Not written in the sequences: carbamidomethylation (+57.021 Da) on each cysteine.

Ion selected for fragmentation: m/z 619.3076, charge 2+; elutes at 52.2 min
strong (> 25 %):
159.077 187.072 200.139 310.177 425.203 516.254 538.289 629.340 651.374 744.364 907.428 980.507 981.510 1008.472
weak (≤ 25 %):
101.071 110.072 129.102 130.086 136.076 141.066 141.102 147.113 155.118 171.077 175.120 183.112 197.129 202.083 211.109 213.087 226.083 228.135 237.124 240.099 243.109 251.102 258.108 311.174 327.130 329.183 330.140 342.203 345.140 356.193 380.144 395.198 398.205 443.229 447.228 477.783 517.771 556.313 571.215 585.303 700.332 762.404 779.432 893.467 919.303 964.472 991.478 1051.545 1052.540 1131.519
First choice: DAASNQLIDYK
Match confidence: firm
Modified residues: none | Share of listed intensity explained: 55% | Bonds covered: 9 of 10 | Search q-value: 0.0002 | Protein: Catalase (Cat, P17336)
Peak annotations:
* 101.071 = immonium Q
* 129.102 = y1-H2O
* 130.086 = y1-NH3
* 136.076 = immonium Y
* 147.113 = y1
* 159.077 = a2
* 187.072 = b2
* 202.083 = internal SN
* 240.099 = b3-H2O
* 243.109 = internal NQ
* 258.108 = b3
* 310.177 = y2
* 327.130 = b4-H2O
* 330.140 = internal SNQ
* 342.203 = internal LID
* 345.140 = b4
* 356.193 = internal NQL
* 425.203 = y3
* 443.229 = internal SNQL
* 538.289 = y4
* 651.374 = y5
* 700.332 = b7
* 762.404 = y6-NH3
* 779.432 = y6
* 893.467 = y7
* 980.507 = y8
* 981.510 = y8 iso1
* 1051.545 = y9

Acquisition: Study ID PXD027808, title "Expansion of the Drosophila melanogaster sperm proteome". Species: Drosophila melanogaster. Sample details: strain: w1118; material: sperm from seminal vesicles; time: 7 days old; medium: cornmeal medium. The enzyme used for digestion was trypsin. Which instrument? Q Exactive.